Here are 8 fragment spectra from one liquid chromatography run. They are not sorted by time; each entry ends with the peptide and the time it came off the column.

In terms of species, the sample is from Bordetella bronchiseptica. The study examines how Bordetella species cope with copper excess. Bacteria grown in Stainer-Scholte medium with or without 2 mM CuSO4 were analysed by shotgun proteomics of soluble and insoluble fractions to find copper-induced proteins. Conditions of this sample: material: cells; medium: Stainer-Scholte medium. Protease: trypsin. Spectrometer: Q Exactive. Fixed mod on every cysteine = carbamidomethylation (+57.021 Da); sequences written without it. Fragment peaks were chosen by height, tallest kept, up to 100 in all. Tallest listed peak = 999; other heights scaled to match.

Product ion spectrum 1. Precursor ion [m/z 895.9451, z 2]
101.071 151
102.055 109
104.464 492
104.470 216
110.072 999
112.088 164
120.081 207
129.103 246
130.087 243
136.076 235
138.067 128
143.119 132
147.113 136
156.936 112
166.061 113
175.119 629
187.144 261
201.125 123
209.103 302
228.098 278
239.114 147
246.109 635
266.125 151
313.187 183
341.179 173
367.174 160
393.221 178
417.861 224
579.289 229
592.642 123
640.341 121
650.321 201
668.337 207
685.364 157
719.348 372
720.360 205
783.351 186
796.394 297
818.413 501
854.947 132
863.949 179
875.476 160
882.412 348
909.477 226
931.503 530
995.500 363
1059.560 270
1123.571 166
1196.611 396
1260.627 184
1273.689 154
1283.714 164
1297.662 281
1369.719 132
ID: SGTLATHQIVGM[+15.9949]GEAFR
Chance of being right: 0.99
Peak annotations: 175.119 y1+, 393.221 y3+, 579.289 y5+, 783.351 y7+, 882.412 y8+, 995.500 y9+, 1123.571 y10+, 1260.627 y11+, 246.109 b3+, 668.337 b7+, 796.394 b8+, 909.477 b9+, 719.348 y7-CH4SO+, 818.413 y8-CH4SO+, 931.503 y9-CH4SO+, 1059.560 y10-CH4SO+, 1196.611 y11-CH4SO+, 1297.662 y12-CH4SO+, 228.098 b3-H2O+, 341.179 b4-H2O+, 650.321 b7-H2O+, 640.341 a7+, 863.949 prec-CH4SO++, 239.114 internal-TH, 266.125 internal-HQ, 367.174 internal-THQ, 101.071 immonium Q, 102.055 immonium E, 110.072 immonium H, 112.088 immonium R-NH3, 120.081 immonium F
Retention time: 106.2 min

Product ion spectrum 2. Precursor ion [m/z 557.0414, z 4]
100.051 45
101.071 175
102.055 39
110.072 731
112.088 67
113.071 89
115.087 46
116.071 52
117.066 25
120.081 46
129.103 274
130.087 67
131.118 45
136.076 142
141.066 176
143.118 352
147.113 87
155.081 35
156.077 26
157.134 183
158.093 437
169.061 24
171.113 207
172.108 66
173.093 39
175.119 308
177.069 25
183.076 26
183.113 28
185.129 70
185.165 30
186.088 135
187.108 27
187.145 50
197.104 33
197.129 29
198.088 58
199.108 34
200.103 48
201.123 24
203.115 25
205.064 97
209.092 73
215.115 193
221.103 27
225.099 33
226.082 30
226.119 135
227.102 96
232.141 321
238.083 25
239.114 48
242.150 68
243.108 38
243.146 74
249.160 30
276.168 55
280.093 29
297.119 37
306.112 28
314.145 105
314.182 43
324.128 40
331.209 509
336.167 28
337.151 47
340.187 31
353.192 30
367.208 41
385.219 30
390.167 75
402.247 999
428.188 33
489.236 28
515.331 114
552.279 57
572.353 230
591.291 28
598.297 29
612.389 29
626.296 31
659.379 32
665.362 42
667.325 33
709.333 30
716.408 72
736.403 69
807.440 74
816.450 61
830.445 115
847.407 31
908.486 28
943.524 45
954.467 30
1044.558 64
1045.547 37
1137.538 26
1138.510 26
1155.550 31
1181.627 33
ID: NAQNKPEYVHTLNGSGLAVGR
Chance of being right: 0.99
Peak annotations: 175.119 y1+, 232.141 y2+, 331.209 y3+, 402.247 y4+, 515.331 y5+, 572.353 y6+, 659.379 y7+, 716.408 y8+, 830.445 y9+, 943.524 y10+, 1181.627 y12+, 186.088 b2+, 314.145 b3+, 428.188 b4+, 591.291 b10++, 215.115 y2-NH3+, 314.182 y3-NH3+, 385.219 y4-NH3+, 169.061 b2-NH3+, 297.119 b3-NH3+, 847.407 b16-NH3++, 158.093 a2+, 143.118 internal-GL-CO, 157.134 internal-LA-CO, 171.113 internal-GL, 172.108 internal-AQ-CO, 185.129 internal-LA, 199.108 internal-PE-CO, 200.103 internal-AQ, 209.092 internal-PE-H2O, 221.103 internal-HT-H2O, 227.102 internal-PE, 239.114 internal-HT, 242.150 internal-GLA, 243.108 internal-QN, 243.146 internal-NK, 390.167 internal-PEY, 489.236 internal-PEYV, 626.296 internal-PEYVH, 101.071 immonium Q, 102.055 immonium E, 110.072 immonium H, 112.088 immonium R-NH3, 136.076 immonium Y
Retention time: 96.0 min

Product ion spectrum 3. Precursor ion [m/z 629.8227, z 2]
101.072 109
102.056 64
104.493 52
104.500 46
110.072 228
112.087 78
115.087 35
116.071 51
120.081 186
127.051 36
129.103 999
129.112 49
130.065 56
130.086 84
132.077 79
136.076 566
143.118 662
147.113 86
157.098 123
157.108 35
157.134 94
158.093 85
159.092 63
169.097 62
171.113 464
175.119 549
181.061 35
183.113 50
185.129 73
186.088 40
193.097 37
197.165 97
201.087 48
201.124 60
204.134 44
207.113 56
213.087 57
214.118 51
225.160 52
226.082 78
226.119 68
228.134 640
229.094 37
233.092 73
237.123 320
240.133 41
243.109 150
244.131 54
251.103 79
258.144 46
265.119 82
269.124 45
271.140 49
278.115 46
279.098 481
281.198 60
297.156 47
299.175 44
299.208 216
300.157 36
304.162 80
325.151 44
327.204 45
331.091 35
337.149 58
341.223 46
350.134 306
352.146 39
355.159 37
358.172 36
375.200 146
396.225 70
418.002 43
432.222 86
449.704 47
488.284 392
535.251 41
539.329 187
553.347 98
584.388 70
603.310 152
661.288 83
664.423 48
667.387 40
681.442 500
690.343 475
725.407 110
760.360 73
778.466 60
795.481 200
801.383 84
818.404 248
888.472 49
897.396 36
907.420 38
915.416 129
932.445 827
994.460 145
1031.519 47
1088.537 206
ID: GLGVNQSDLAER
Chance of being right: 0.99
Peak annotations: 175.119 y1+, 304.162 y2+, 375.200 y3+, 488.284 y4+, 603.310 y5+, 690.343 y6+, 818.404 y7+, 932.445 y8+, 1031.519 y9+, 1088.537 y10+, 171.113 b2+, 228.134 b3+, 327.204 b4+, 157.108 y1-H2O+, 158.093 y1-NH3+, 358.172 y3-NH3+, 915.416 y8-NH3+, 143.118 a2+, 299.208 a4+, 271.140 internal-GVN, 300.157 internal-DLA, 101.072 immonium Q, 102.056 immonium E, 112.087 immonium R-NH3, 129.112 immonium R
Further peaks fit a co-eluting peptide: YDALNPPALRK (2+, m/z 629.35): 147.113 y1+, 279.098 b2+, 350.134 b3+, 584.388 y5+, 681.442 y6+, 795.481 y7+
Retention time: 95.4 min

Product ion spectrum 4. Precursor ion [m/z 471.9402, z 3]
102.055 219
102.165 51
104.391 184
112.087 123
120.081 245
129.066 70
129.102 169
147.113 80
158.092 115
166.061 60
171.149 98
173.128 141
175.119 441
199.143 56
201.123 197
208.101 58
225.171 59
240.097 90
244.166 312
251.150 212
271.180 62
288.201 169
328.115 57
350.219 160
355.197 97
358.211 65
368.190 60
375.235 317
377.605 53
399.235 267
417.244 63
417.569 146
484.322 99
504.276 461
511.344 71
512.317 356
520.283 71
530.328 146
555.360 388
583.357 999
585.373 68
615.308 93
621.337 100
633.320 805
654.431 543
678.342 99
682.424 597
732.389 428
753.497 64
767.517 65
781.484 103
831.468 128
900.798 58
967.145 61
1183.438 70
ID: RLELAVVEESLR
Chance of being right: 0.99
Peak annotations: 175.119 y1+, 288.201 y2+, 375.235 y3+, 504.276 y4+, 633.320 y5+, 732.389 y6+, 399.235 b3+, 512.317 b4+, 583.357 b5+, 682.424 b6+, 781.484 b7+, 158.092 y1-NH3+, 271.180 y2-NH3+, 358.211 y3-NH3+, 615.308 y5-H2O+, 484.322 a4+, 555.360 a5+, 654.431 a6+, 753.497 a7+, 171.149 internal-VV-CO, 173.128 internal-SL-CO, 199.143 internal-VV, 201.123 internal-SL, 102.055 immonium E, 112.087 immonium R-NH3
Retention time: 154.8 min

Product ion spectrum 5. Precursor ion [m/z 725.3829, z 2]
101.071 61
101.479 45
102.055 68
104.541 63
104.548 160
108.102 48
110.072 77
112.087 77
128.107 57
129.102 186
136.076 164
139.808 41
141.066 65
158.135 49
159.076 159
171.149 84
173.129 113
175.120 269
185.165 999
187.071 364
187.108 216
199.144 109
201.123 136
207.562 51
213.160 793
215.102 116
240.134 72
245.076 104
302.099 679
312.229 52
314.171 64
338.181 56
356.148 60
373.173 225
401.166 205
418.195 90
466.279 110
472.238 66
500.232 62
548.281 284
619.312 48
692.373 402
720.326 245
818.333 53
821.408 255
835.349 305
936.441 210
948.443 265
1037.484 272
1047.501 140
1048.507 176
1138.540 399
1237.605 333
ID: IVVTTDEPEKYR
Chance of being right: 0.99
Peak annotations: 175.120 y1+, 338.181 y2+, 466.279 y3+, 692.373 y5+, 821.408 y6+, 936.441 y7+, 1037.484 y8+, 1138.540 y9+, 1237.605 y10+, 619.312 y10++, 213.160 b2+, 312.229 b3+, 548.281 b10-NH3++, 185.165 a2+, 171.149 internal-VV-CO, 173.129 internal-VT-CO, 199.144 internal-VV, 201.123 internal-VT, 245.076 internal-DE, 356.148 internal-EPE, 102.055 immonium E, 112.087 immonium R-NH3, 136.076 immonium Y
Retention time: 79.8 min

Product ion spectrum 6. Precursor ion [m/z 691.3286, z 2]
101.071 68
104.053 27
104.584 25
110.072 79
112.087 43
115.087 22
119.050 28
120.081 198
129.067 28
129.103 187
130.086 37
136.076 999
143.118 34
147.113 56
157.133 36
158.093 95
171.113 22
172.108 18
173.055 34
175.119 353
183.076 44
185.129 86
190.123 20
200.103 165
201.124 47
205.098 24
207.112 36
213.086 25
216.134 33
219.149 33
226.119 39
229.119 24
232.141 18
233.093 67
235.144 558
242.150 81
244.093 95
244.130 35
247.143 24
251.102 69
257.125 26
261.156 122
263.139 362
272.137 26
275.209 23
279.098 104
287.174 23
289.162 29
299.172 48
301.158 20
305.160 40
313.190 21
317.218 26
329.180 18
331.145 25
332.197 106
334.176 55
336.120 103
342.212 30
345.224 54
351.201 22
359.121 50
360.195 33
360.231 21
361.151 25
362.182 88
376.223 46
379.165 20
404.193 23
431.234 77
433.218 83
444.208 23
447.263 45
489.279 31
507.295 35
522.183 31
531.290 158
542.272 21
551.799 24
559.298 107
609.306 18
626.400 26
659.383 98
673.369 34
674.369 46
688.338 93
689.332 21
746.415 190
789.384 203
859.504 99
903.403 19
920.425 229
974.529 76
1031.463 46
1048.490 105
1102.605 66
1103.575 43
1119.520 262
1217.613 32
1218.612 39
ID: YVAQMTEQAANR
Chance of being right: 0.99
Peak annotations: 175.119 y1+, 289.162 y2+, 360.195 y3+, 431.234 y4+, 559.298 y5+, 688.338 y6+, 789.384 y7+, 920.425 y8+, 1048.490 y9+, 1119.520 y10+, 263.139 b2+, 334.176 b3+, 158.093 y1-NH3+, 272.137 y2-NH3+, 542.272 y5-NH3+, 903.403 y8-NH3+, 1031.463 y9-NH3+, 235.144 a2+, 143.118 internal-VA-CO, 171.113 internal-VA, 172.108 internal-AQ-CO, 200.103 internal-AQ, 205.098 internal-MT-CO, 233.093 internal-MT, 257.125 internal-AAN, 299.172 internal-VAQ, 331.145 internal-AQM, 361.151 internal-QMT, 101.071 immonium Q, 104.053 immonium M, 112.087 immonium R-NH3, 136.076 immonium Y
Further peaks fit a co-eluting peptide: YDGADLSKGEAVR (2+, m/z 690.84): 279.098 b2+, 336.120 b3+, 345.224 y3+, 522.183 b5+, 531.290 y5+, 659.383 y6+, 746.415 y7+, 859.504 y8+, 974.529 y9+, 1217.613 y12+
Retention time: 70.3 min

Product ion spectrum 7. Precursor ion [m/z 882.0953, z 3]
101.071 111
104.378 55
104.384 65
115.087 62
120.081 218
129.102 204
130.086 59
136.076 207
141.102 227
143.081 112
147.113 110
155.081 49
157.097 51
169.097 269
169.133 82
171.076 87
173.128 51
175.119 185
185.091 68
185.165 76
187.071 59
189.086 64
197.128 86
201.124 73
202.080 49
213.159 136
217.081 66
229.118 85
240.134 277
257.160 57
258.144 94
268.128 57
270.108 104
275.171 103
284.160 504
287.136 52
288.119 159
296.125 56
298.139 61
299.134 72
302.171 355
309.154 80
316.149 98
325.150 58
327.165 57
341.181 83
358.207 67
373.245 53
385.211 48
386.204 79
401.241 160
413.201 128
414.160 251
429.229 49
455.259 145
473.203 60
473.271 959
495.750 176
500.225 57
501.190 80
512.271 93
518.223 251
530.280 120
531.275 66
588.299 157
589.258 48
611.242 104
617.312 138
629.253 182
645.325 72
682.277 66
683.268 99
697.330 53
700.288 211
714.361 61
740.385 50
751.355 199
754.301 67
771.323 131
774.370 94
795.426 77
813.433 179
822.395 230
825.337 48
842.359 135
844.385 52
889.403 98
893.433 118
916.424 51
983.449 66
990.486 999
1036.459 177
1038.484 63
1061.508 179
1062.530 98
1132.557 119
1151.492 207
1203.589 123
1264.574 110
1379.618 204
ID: STLVESPVPSNDSQAAAPAAYDPTQK
Chance of being right: 0.99
Peak annotations: 147.113 y1+, 275.171 y2+, 473.271 y4+, 588.299 y5+, 751.355 y6+, 822.395 y7+, 893.433 y8+, 990.486 y9+, 495.750 y9++, 1061.508 y10+, 1132.557 y11+, 1203.589 y12+, 916.424 y18++, 189.086 b2+, 302.171 b3+, 401.241 b4+, 530.280 b5+, 617.312 b6+, 714.361 b7+, 813.433 b8+, 129.102 y1-H2O+, 130.086 y1-NH3+, 257.160 y2-H2O+, 258.144 y2-NH3+, 358.207 y3-H2O+, 455.259 y4-H2O+, 171.076 b2-H2O+, 284.160 b3-H2O+, 512.271 b5-H2O+, 795.426 b8-H2O+, 373.245 a4+, 115.087 internal-AA-CO, 141.102 internal-AP-CO, 143.081 internal-AA, 157.097 internal-SP-CO, 169.097 internal-AP, 169.133 internal-PV-CO, 185.091 internal-SP, 185.165 internal-LV-CO, 197.128 internal-PV, 201.124 internal-VE-CO, 202.080 internal-SN, 213.159 internal-LV, 217.081 internal-ES, 229.118 internal-VE, 240.134 internal-AAP, 287.136 internal-SQA, 298.139 internal-VES-H2O, 299.134 internal-PSN, 309.154 internal-PTQ-H2O, 316.149 internal-VES, 327.165 internal-PTQ, 413.201 internal-VESP, 414.160 internal-PSND, 501.190 internal-PSNDS, 518.223 internal-PAAYD, 629.253 internal-PSNDSQ, 101.071 immonium Q, 136.076 immonium Y
Retention time: 158.2 min

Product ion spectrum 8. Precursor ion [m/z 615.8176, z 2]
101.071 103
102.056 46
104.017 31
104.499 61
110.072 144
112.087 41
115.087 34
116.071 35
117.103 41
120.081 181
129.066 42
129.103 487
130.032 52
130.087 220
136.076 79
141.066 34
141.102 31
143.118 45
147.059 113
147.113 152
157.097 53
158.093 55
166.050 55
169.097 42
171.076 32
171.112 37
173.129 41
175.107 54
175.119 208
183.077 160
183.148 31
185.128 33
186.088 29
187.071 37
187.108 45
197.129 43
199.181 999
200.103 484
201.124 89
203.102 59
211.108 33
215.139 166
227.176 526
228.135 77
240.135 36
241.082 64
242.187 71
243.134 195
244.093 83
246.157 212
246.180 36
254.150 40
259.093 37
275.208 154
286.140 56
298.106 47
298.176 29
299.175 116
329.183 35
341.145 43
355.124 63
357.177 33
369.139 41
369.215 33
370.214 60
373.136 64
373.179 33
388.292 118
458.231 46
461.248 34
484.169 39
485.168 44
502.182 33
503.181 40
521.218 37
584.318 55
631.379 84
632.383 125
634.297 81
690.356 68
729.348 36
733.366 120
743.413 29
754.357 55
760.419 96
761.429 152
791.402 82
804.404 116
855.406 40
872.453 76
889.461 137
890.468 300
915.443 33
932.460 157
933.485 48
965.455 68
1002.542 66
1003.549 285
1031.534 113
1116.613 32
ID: AQVQAVLCDAR
Chance of being right: 0.99
Peak annotations: 175.119 y1+, 246.157 y2+, 521.218 y4+, 634.297 y5+, 733.366 y6+, 804.404 y7+, 932.460 y8+, 1031.534 y9+, 200.103 b2+, 299.175 b3+, 158.093 y1-NH3+, 915.443 y8-NH3+, 183.077 b2-NH3+, 101.071 immonium Q, 112.087 immonium R-NH3
Further peaks fit a co-eluting peptide: LLIEEGADIKK (2+, m/z 614.86): 147.113 y1+, 227.176 b2+, 275.208 y2+, 388.292 y3+, 631.379 y6+, 760.419 y7+, 889.461 y8+, 1002.542 y9+
Retention time: 94.9 min